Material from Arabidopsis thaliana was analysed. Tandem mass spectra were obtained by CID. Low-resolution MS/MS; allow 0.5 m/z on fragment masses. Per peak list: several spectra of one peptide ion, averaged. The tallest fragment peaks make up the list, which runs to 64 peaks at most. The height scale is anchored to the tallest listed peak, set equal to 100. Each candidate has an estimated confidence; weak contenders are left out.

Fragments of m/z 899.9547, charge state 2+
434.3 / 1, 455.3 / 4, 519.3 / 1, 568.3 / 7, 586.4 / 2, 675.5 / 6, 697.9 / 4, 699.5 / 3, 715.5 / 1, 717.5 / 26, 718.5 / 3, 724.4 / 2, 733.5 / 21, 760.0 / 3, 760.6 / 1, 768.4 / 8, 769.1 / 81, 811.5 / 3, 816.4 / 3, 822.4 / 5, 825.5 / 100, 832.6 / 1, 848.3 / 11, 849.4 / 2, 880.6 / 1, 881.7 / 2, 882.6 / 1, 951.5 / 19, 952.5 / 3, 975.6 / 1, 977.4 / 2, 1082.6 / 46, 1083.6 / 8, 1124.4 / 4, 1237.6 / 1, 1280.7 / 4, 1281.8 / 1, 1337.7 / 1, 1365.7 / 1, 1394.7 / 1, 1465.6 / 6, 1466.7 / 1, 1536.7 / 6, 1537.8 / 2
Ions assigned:
| m/z | ion |
|---|---|
| 519.3 | y6 |
| 675.5 | b3 |
| 699.5 | y8-H2O |
| 717.5 | y8 |
| 718.5 | y8 13C |
| 822.4 | b4 |
| 848.3 | y9 |
| 849.4 | y9 13C |
| 951.5 | b5 |
| 952.5 | b5 13C |
| 977.4 | y10 |
| 1082.6 | b6 |
| 1083.6 | b6 13C |
| 1124.4 | y11 |
| 1280.7 | b8 |
| 1281.8 | b8 13C |
| 1337.7 | b9 |
| 1394.7 | b10 |
| 1465.6 | b11 |
| 1466.7 | b11 13C |
| 1536.7 | b12 |
| 1537.8 | b12 13C |
Peptide call: [+304.2054]-EQIFEMPTGGAAIM - very strong, 99%
Elemental formula: C72[13C]7H127N18[15N]O24S2; Cleavages seen: 9 of 13; Residues the ladder does not order: E1-I3, P7-T8, I13-M14